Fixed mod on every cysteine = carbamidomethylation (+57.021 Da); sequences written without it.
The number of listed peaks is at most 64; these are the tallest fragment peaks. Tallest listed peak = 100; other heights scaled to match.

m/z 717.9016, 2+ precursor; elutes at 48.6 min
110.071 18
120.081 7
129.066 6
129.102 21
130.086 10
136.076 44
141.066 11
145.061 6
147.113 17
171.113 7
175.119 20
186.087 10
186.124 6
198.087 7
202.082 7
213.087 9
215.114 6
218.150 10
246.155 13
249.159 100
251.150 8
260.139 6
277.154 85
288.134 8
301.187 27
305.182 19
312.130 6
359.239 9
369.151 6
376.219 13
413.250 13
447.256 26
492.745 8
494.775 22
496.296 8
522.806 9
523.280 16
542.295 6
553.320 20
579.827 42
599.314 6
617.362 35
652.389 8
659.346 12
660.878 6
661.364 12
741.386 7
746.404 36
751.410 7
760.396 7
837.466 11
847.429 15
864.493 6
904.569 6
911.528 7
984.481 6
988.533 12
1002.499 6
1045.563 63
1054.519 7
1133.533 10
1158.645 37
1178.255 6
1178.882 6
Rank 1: LYLGK[GG]EGIAASAK, secure
Mods: a diglycine remnant of ubiquitin on K5; Formula: C64H107N17O20; Precursor mass error: +0.6 ppm; Intensity explained: 62%; Protein's organism: Phaffia rhodozyma; Measured neutral mass: 1433.789 Da; Residues whose order the peaks leave open: G7-I8
Labelled peaks: 129.102: y1-H2O | 130.086: y1-NH3 | 136.076: immonium Y | 147.113: y1 | 171.113: int LG | 218.150: y2 | 249.159: a2 | 277.154: b2 | 305.182: y3 | 376.219: y4 | 413.250: int LGK[GG] | 447.256: b4 | 494.775: b8++ | 523.280: y10++ | 542.295: int LGK[GG]E | 579.827: y11++ | 617.362: y7 | 661.364: y12++ | 746.404: y8 | 1045.563: y10 | 1158.645: y11

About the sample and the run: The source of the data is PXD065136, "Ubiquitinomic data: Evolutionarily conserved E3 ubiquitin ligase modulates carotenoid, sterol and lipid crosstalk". Sample source (organism): Phaffia rhodozyma. Proteolysis was carried out with trypsin. Fragmentation: HCD; instrument: Q Exactive HF-X.